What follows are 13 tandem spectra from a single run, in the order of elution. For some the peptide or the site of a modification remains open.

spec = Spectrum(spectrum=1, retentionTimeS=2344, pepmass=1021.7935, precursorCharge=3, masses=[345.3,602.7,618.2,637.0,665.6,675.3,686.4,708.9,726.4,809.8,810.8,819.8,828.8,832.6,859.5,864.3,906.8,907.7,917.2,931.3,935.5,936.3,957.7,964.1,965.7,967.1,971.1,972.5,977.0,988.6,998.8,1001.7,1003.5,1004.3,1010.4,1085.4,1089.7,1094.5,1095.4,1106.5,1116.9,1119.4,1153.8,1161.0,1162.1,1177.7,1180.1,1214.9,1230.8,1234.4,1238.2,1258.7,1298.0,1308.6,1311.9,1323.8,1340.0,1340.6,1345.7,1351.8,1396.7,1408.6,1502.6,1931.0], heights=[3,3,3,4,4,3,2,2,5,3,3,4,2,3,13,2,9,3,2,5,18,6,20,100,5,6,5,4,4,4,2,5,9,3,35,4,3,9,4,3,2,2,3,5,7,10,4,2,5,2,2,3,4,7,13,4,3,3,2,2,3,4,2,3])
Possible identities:
1. (+229.16)-MAAPAPGAGAASGGAGC(+45.99)SGGGAGAGAGSGSGAAGAGGR via the M+1 peak | about even, 60%
Annotation: 935.5 is b9-H2O+, 859.5 is b19++, 936.3 is b9-H2O+ iso1, 1323.8 is b33++, 1085.4 is y15-H2O+, 819.8 is y22++, 1396.7 is a16+, 1351.8 is y37++, 1119.4 is y31++, 1345.7 is y19+, 686.4 is y9-NH3+

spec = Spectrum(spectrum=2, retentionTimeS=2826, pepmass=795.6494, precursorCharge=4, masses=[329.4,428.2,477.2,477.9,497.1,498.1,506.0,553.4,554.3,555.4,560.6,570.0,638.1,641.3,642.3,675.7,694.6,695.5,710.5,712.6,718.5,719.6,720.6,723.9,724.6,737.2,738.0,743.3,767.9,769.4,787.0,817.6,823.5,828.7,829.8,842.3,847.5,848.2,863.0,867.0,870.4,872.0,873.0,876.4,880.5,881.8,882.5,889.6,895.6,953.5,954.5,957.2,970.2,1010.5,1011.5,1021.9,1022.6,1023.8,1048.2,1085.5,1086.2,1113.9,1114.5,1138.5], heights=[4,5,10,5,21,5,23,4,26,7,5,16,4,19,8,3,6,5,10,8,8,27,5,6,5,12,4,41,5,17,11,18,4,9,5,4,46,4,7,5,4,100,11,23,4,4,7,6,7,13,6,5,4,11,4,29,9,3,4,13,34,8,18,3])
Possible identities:
1. (+229.16)-HRGFSGLQGPPGPPGSPGEQGPSGASGPAGPR | highly likely, 90%
Matched intensity: 43%
Residues whose order the peaks leave open: H1-E19, P22-S23, G24-A25, G27-R32
Annotation: 847.5 is b25+++, 743.3 is b21+++, 1021.9 is b19++, 554.3 is y6+, 506.0 is y12++, 876.4 is b26+++, 641.3 is y7+, 1114.5 is b21++, 769.4 is y9+, 570.0 is y13++, 953.5 is y11+, 1085.5 is b20++, 1010.5 is y12+, 477.2 is y11++, 642.3 is y7+ iso1, 555.4 is y6+ iso1, 954.5 is y11+ iso1, 1011.5 is y12+ iso1, 1138.5 is y13+

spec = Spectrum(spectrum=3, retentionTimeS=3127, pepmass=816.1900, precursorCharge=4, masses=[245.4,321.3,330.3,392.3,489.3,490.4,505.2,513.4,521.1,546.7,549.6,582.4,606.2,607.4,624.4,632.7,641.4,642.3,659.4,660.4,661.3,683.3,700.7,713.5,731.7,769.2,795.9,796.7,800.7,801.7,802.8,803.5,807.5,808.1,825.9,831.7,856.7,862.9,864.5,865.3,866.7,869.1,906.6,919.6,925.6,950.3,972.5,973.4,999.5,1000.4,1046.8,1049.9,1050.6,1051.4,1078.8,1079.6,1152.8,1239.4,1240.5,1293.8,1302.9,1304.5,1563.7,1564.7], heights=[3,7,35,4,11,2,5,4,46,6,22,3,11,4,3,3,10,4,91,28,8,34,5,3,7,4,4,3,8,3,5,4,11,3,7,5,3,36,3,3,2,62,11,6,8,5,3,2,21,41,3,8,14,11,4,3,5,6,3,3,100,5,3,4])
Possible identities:
1. (+229.16)-GLLGP(+15.99)K(+229.16)GPP(+15.99)GPP(+15.99)GPP(+15.99)GVTGM(+15.99)DGQP(+15.99)GP(+15.99)K(+229.16) | less likely, 35%
2. (+229.16)-GLLGP(+15.99)K(+229.16)GP(+15.99)P(+15.99)GPP(+15.99)GPPGVTGM(+15.99)DGQP(+15.99)GP(+15.99)K(+229.16) | less likely, 10%
These differ only in where the modification sits.
Annotation for the first candidate: 659.4 is y4+, 521.1 is b6++, 330.3 is y4++, 683.3 is b5+ or b10++, 660.4 is y4+ iso1, 549.6 is b7++, 999.5 is b17++, 1050.6 is b18++, 489.3 is y2+, 641.4 is y4-H2O+, 731.7 is b11++, 950.3 is b16++, 513.4 is b3+, 1078.8 is b19++, 642.3 is y4-H2O+ iso1, 582.4 is y9++, 245.4 is y2++, 490.4 is y2+ iso1

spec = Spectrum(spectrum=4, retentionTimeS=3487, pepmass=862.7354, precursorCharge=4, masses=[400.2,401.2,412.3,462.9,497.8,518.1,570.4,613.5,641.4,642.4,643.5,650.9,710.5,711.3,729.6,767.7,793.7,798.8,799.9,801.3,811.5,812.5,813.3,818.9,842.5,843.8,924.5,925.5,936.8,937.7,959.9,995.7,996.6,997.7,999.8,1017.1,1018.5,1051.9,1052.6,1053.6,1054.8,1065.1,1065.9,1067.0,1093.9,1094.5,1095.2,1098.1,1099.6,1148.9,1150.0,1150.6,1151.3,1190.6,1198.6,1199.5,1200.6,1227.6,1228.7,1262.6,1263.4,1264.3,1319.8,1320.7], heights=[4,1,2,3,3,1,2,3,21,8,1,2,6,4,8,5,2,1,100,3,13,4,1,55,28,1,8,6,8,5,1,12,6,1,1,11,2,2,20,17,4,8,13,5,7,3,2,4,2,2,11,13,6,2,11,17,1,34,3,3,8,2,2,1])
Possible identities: unassigned

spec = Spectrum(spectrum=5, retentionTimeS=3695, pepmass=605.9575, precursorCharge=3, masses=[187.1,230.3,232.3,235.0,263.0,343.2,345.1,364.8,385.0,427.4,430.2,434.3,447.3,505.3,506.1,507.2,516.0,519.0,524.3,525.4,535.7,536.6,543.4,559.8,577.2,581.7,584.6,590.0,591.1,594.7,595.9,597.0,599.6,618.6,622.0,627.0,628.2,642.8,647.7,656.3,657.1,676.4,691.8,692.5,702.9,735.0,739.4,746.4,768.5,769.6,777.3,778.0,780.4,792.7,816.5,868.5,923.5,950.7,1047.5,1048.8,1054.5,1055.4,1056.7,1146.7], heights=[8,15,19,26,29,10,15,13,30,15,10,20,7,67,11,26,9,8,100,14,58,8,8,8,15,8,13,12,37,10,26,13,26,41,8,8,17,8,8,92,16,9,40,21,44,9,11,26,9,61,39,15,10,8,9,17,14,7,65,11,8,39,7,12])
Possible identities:
1. C(+45.99)IC(+45.99)K(+229.16)PGFQLASDGR | almost certain, 99%
Matched intensity: 61%
Residues whose order the peaks leave open: C1-I2, S11-D12, G13-R14
Annotation: 524.3 is y10++, 656.3 is b9++, 505.3 is y5+, 1047.5 is y10+, 769.6 is b4+, 535.7 is b7++, 702.9 is y11++, 618.6 is y6+, 691.8 is b10++, 777.3 is y12++, 591.1 is b8-H2O++, 385.0 is b4++, 263.0 is b2+, 235.0 is a2+, 746.4 is y7+, 434.3 is y4+, 232.3 is y2+, 923.5 is b6+, 506.1 is y5+ iso1, 519.0 is y12+++, 447.3 is y8++, 950.7 is y9+

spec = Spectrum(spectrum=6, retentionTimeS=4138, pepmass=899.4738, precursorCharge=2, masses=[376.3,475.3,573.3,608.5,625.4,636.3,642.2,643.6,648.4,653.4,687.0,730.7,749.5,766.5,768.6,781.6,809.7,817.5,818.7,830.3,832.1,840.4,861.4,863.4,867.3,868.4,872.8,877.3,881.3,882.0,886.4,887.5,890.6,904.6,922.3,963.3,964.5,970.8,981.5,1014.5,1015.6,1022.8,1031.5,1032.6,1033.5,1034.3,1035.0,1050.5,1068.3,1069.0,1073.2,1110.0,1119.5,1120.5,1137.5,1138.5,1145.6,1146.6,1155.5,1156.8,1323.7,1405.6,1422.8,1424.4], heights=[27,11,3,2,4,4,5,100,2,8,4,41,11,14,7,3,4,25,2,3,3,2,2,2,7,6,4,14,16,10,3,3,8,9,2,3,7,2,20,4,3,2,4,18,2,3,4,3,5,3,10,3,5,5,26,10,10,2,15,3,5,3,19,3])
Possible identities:
1. C(+45.99)IYNLLQSSSPAVK(+229.16) | almost certain, 99%
Matched intensity: 74%
Residues whose order the peaks leave open: C1-I2, N4-L5, P11-A12
Annotation: 643.6 is y4+, 730.7 is y5+, 376.3 is y1+, 1137.5 is b10-H2O+, 817.5 is y6+, 981.5 is b8+, 1422.8 is b13+, 1032.6 is y8+, 1155.5 is b10+, 766.5 is b6+, 877.3 is b7-NH3+, 749.5 is b6-NH3+, 475.3 is y2+, 1145.6 is y9+, 904.6 is y7+, 653.4 is b5+, 890.6 is precursor-H2O++, 768.6 is y12++, 964.5 is b8-NH3+, 1323.7 is b12+, 1014.5 is y8-H2O+, 687.0 is y11++, 636.3 is b5-NH3+, 1405.6 is b13-NH3+, 1050.5 is b9-H2O+, 887.5 is y7-NH3+, 573.3 is y9++, 818.7 is y6+ iso1, 1146.6 is y9+ iso1, 1033.5 is y8+ iso1

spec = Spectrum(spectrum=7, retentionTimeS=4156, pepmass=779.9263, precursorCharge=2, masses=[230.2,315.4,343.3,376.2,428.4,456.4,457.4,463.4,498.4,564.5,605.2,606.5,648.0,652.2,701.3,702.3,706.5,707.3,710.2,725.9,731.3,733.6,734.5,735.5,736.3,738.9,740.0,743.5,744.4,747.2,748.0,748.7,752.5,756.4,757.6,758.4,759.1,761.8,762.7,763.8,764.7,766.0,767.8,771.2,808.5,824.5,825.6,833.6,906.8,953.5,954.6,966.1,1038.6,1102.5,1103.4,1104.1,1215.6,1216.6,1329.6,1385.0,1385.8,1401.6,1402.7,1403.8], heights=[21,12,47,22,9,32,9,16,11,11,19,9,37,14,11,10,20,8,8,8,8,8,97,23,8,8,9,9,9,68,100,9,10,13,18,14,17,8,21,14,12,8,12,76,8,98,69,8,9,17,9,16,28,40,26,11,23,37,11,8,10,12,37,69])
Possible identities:
1. (+229.16)-LIC(+45.99)EPYTSK(+229.16) via the M+1 peak | almost certain, 99%
Matched intensity: 34%
Residues whose order the peaks leave open: P5-Y6
Annotation: 824.5 is y5+, 734.5 is b4+, 343.3 is b1+, 1102.5 is y7+, 456.4 is b2+, 1103.4 is y7+ iso1, 735.5 is b4+ iso1, 1215.6 is y8+, 376.2 is y1+, 605.2 is b3+, 953.5 is y6+, 463.4 is y2+, 564.5 is y3+, 428.4 is a2+, 954.6 is y6+ iso1, 457.4 is b2+ iso1

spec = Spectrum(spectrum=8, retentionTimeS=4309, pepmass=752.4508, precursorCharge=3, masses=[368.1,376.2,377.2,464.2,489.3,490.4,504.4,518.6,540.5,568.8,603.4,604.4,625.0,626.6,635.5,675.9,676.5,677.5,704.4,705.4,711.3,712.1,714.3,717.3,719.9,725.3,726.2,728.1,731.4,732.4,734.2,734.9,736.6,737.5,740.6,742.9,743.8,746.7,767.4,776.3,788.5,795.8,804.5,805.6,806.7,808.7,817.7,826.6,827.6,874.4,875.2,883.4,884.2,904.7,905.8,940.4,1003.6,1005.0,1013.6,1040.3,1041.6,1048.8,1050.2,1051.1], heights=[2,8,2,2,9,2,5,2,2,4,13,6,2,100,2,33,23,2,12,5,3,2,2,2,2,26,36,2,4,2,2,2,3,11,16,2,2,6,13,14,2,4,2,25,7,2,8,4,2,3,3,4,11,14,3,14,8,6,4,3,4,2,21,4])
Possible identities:
1. (+229.16)-FK(+229.16)GPFTDVVTTNLK(+229.16) via the M+1 peak | highly likely, 90%
Matched intensity: 53%
Residues whose order the peaks leave open: F1-T6
Annotation: 626.6 is b7++ or y13+++, 675.9 is b8++, 725.3 is b9++, 805.6 is y5+, 776.3 is b10++, 940.4 is b13++, 603.4 is y3+, 704.4 is y4+, 489.3 is y2+, 376.2 is y1+, 1003.6 is y7+, 806.7 is y5+ iso1, 604.4 is y3+ iso1, 705.4 is y4+ iso1, 826.6 is b11++, 568.8 is b6++, 490.4 is y2+ iso1

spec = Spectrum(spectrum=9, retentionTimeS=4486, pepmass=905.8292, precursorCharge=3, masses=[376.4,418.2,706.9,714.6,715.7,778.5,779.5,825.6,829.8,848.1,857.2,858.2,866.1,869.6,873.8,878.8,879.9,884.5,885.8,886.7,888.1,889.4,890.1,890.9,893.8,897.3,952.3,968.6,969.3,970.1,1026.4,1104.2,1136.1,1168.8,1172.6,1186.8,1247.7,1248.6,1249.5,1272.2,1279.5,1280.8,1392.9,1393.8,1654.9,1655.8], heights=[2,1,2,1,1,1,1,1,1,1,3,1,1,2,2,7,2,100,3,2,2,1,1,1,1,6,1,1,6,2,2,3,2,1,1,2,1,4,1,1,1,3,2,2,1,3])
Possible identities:
1. (+229.16)-NTPSFLIAC(+45.99)NK(+229.16)QDIAM(+15.99)AK(+229.16) via the M+1 peak | more likely than not, 70%
Annotation: 969.3 is b13++, 857.2 is y11++, 1136.1 is y16++

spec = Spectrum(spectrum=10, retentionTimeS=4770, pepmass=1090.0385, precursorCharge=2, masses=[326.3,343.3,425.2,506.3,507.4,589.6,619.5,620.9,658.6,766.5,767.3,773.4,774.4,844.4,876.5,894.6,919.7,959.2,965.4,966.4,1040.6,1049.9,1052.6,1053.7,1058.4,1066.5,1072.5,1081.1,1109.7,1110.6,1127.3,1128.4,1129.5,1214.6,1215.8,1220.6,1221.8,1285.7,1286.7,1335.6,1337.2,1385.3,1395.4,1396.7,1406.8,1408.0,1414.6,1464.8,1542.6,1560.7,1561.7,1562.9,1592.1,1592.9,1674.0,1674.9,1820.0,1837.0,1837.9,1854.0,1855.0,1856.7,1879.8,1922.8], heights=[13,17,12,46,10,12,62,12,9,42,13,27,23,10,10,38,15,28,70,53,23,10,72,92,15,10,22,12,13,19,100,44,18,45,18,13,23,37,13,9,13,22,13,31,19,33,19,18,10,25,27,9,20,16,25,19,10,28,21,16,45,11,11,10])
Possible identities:
1. (+229.16)-LYIFQASPADAGQYVC(+47.98)R | highly likely, 90%
Matched intensity: 63%
Residues whose order the peaks leave open: P8-A9, G12-Q13, C16-R17
Annotation: 1127.3 is y10+, 1052.6 is b7+, 965.4 is b6+, 619.5 is b3+, 966.4 is b6+ iso1, 506.3 is b2+, 1214.6 is y11+, 1128.4 is y10+ iso1, 766.5 is b4+, 894.6 is b5+, 1285.7 is y12+, 1396.7 is y13-NH3+, 1837.0 is y16+ or b15-NH3+, 1561.7 is y14+ iso1, 773.4 is y6+, 1560.7 is y14+, 1674.0 is y15+, 1592.1 is b13+, 1406.8 is b11+, 1674.9 is y15+ iso1, 1215.8 is y11+ iso1, 343.3 is b1+, 1592.9 is b13+ iso1, 1854.0 is b15+, 326.3 is y2+, 1286.7 is y12+ iso1, 1220.6 is b9+, 425.2 is y3+, 1081.1 is precursor-H2O++, 507.4 is b2+ iso1, 1542.6 is y14-H2O+, 876.5 is b5-H2O+, 844.4 is y7+, 1335.6 is b10+

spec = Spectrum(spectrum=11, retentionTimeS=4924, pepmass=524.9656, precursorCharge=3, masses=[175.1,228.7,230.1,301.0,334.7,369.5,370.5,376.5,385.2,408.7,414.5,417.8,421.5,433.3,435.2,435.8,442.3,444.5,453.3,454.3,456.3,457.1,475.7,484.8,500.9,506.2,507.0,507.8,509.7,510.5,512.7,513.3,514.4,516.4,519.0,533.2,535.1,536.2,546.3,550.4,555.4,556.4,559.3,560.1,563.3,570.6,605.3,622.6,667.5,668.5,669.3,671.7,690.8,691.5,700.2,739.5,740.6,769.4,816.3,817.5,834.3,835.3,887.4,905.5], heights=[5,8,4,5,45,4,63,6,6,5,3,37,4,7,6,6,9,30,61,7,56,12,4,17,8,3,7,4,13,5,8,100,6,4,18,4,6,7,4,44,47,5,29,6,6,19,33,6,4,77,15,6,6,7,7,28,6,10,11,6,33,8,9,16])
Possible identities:
1. (+229.16)-LVILANN(+0.98)C(+45.99)PALR | more likely than not, 65%
2. (+229.16)-LVILAN(+0.98)NC(+45.99)PALR | less likely, 30%
These differ only in where the modification sits.
Annotation for the first candidate: 668.5 is b4+, 370.5 is b5++, 453.3 is y8++, 456.3 is y4+, 555.4 is b3+, 334.7 is b4++, 550.4 is b8-H2O++, 417.8 is y7++, 834.3 is y7+, 605.3 is y5+, 559.3 is b8++, 739.5 is b5+, 519.0 is precursor-H2O+++, 484.8 is b7++, 905.5 is y8+, 669.3 is b4+ iso1, 509.7 is y9++, 457.1 is y4+ iso1, 442.3 is b2+, 835.3 is y7+ iso1, 740.6 is b5+ iso1, 556.4 is b3+ iso1, 175.1 is y1+

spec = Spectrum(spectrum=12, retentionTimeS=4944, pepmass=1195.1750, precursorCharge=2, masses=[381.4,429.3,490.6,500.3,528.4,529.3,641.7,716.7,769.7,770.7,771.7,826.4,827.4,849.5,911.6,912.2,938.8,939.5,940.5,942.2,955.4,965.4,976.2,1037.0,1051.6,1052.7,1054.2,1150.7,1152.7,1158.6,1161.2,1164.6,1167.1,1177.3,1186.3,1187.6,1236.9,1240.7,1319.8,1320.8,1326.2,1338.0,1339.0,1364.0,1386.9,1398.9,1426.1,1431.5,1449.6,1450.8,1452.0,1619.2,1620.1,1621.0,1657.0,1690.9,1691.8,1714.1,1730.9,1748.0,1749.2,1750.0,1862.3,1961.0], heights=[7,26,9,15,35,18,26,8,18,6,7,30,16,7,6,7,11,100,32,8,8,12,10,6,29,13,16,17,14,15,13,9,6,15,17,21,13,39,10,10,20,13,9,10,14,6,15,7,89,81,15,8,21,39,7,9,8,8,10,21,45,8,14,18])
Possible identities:
1. (+229.16)-QAVLGAGLPISTPC(+45.99)TTINK(+229.16) via the M+1 peak | almost certain, 99%
Matched intensity: 56%
Residues whose order the peaks leave open: Q1-A2, P9-S11, P13-I17, N18-K19
Annotation: 939.5 is b8+, 1449.6 is y11+, 1450.8 is y11+ iso1, 528.4 is b3+, 940.5 is b8+ iso1, 826.4 is b7+, 1051.6 is y7+, 429.3 is b2+, 1748.0 is y15+, 1620.1 is y13+, 769.7 is b6+, 827.4 is b7+ iso1, 500.3 is a3+, 1152.7 is y8+, 1338.0 is b12+, 1236.9 is b11+, 1052.7 is y7+ iso1, 1730.9 is y15-NH3+, 1320.8 is b12-NH3+, 1319.8 is b12-H2O+, 490.6 is y2+, 1690.9 is y14+, 1339.0 is b12+ iso1, 1691.8 is y14+ iso1, 716.7 is y11-H2O++, 1657.0 is a15+, 770.7 is b6+ iso1, 911.6 is a8+

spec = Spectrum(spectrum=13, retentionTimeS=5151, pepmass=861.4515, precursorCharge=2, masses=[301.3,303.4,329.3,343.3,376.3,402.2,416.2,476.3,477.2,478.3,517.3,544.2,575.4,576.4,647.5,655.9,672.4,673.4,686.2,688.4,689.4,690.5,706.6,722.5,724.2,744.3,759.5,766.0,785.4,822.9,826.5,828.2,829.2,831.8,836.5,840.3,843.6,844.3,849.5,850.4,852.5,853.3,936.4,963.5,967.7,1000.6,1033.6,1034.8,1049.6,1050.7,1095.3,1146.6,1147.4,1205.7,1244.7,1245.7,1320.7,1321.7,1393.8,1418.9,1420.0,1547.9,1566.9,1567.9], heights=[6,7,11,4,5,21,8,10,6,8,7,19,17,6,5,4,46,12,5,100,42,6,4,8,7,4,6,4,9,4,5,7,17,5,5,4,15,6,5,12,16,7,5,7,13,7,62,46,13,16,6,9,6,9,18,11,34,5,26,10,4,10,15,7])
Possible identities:
1. (+229.16)-VC(+45.99)PFAGILEN(+0.98)GAVR | almost certain, 99%
Matched intensity: 41%
Residues whose order the peaks leave open: A5-G6, L8-E9, G11-V13
Annotation: 688.4 is y13-H2O++, 1320.7 is b10+, 1393.8 is y13+, 402.2 is y4+, 1244.7 is y12+, 575.4 is b3+, 852.5 is precursor-H2O++, 850.4 is b6+, 329.3 is b1+, 1245.7 is y12+ iso1, 1547.9 is b13+, 1205.7 is b9+, 722.5 is b4+, 478.3 is b2+, 1000.6 is y10+, 963.5 is b7+, 517.3 is y5+, 759.5 is y7+, 301.3 is a1+, 576.4 is b3+ iso1, 1321.7 is b10+ iso1

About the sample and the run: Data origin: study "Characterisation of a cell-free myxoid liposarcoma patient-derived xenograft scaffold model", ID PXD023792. This one is from Homo sapiens. Conditions of this sample: material: decellularised tumour scaffold; clinical group: myxoid liposarcoma. The proteins had been digested by trypsin. Tandem mass spectra were obtained on Orbitrap Fusion by means of CID fragmentation. MS2 resolution: low (0.5 m/z tolerance).